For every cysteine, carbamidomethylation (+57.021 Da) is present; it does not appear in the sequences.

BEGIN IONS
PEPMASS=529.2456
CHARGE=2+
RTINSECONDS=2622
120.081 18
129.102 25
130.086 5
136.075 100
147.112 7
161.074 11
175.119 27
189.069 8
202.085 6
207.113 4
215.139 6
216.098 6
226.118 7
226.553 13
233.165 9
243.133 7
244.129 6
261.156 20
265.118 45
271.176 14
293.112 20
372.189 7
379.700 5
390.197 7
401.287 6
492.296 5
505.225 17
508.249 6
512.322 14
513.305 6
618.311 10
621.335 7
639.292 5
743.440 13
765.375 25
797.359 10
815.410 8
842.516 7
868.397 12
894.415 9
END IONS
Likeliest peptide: YEFIDENK 0.99
Modifications: none | Monoisotopic mass: 1056.4764 Da | Mass error: +0.2 ppm | Intensity explained: 59% | Precursor neutral mass: 1056.477 Da
Ion assignments: y1+ = 147.11 | y2+ = 261.16 | y3+ = 390.20 | y4+ = 505.23 | y5+ = 618.31 | y6+ = 765.38 | y7+ = 894.42 | b2+ = 293.11 | y1-H2O+ = 129.10 | y1-NH3+ = 130.09 | y2-NH3+ = 244.13 | y3-H2O+ = 372.19 | a2+ = 265.12 | imm(F) = 120.08 | imm(Y) = 136.08
Likely also present: GMAGTMGFER/2 at m/z 528.73, with y1+ = 175.12 | b2+ = 189.07 | y4+ = 508.25 | y5+ = 639.29 | y7+ = 797.36 | y8+ = 868.40

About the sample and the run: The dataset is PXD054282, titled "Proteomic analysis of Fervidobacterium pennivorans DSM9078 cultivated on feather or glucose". The sample is from Fervidobacterium pennivorans DSM 9078. Sample details: strain: DSM 9078; genome: CP003260. Enzyme used for proteolysis: trypsin. Acquired on Orbitrap Exploris 480.